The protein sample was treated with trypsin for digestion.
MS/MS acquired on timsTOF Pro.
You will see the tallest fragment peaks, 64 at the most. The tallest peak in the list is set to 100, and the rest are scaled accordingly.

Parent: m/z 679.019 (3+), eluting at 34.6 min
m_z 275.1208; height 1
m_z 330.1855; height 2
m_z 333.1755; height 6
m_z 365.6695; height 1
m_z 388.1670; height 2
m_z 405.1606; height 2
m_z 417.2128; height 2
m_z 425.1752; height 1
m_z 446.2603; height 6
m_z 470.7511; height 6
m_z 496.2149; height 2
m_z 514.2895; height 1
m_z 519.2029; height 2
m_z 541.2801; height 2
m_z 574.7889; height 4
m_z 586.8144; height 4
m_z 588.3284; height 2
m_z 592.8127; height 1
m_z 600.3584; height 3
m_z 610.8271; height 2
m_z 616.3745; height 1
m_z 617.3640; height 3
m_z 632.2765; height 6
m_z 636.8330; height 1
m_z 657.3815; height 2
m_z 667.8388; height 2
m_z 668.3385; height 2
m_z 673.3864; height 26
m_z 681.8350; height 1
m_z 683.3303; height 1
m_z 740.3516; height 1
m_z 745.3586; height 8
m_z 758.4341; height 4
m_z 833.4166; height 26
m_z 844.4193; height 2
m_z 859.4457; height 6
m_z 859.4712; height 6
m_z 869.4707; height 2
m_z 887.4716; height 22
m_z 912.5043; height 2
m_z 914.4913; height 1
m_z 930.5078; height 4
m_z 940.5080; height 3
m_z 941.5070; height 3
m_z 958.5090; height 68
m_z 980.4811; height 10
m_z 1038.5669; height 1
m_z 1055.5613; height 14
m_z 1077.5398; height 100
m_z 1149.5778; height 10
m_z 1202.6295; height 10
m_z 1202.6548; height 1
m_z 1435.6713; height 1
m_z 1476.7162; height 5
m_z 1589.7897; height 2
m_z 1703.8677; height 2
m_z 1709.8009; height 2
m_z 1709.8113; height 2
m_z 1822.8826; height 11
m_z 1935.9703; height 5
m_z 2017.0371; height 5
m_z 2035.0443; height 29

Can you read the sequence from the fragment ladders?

The precursor ion at m/z 679.019 carries charge 3+, so its neutral mass is 2034.035 Da.

For the y series, read from the C-terminus and start from water plus a proton (19.018):
y 333.1755: +314.1577 = perhaps K + W, or Q + W (order unknown)
y 446.2603: +113.0848 = L/I
y 616.3745: +170.1142 = perhaps A + V, or G + L/I (order unknown)
y 673.3864: +57.0119 = G
y 833.4166: +160.0302 = C(+57.02)
y 980.4811: +147.0645 = F
y 1077.5398: +97.0587 = P
y 1435.6713: +358.1315 = a gap, left open
y 1822.8826: +387.2113 = a gap, left open
y 1935.9703: +113.0877 = L/I
From the last y ion to the intact peptide (MH+): 99.07 = V

Reading the b ions from the N-terminus, with a proton (1.007) as the start:
b 600.3584: +599.3511 = a gap, left open
b 657.3815: +57.0231 = G
b 758.4341: +101.0526 = T
b 887.4716: +129.0375 = E
b 958.5090: +71.0374 = A
b 1055.5613: +97.0523 = P
b 1202.6295: +147.0682 = F
b 1476.7162: +274.0867 = perhaps C(+57.02) + N (order unknown)
b 1589.7897: +113.0735 = L/I

Across the two ladders, b 1476.7162 to the complement of y 616.3745: 57.04 = G

These steps get as far as VL[gap 387.2113]GTEAPFC(cam)GGLL[gap 314.1577], leaving the gaps open. I and L are not distinguished.

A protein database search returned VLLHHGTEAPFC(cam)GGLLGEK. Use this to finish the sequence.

LHH weighs 387.202, for the gap of 387.2113.
GEK weighs 314.159, for the gap of 314.1577.
The peptide's calculated mass is 2034.036 Da.

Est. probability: 0.99
Ions assigned: 333.1755 -> y3 | 388.1670 -> int C(cam)GGL | 405.1606 -> int PFC(cam) | 417.2128 -> y8++ | 425.1752 -> int HGTE | 446.2603 -> y4 | 470.7511 -> b9-H2O++ | 519.2029 -> int PFC(cam)GG | 574.7889 -> y11++ | 592.8127 -> b11-H2O++ | 600.3584 -> b5 | 616.3745 -> y6 | 657.3815 -> b6 | 673.3864 -> y7 | 681.8350 -> b12++ | 758.4341 -> b7 | 833.4166 -> y8 | 859.4712 -> a8 | 869.4707 -> b8-H2O | 887.4716 -> b8 | 930.5078 -> a9 | 940.5080 -> b9-H2O | 941.5070 -> b9-H2O iso1 | 958.5090 -> b9 | 980.4811 -> y9 | 1055.5613 -> b10 | 1077.5398 -> y10 | 1202.6295 -> b11 | 1435.6713 -> y14 | 1476.7162 -> b14 | 1589.7897 -> b15 | 1709.8113 -> y16 | 1822.8826 -> y17 | 1935.9703 -> y18 | 2035.0443 -> prec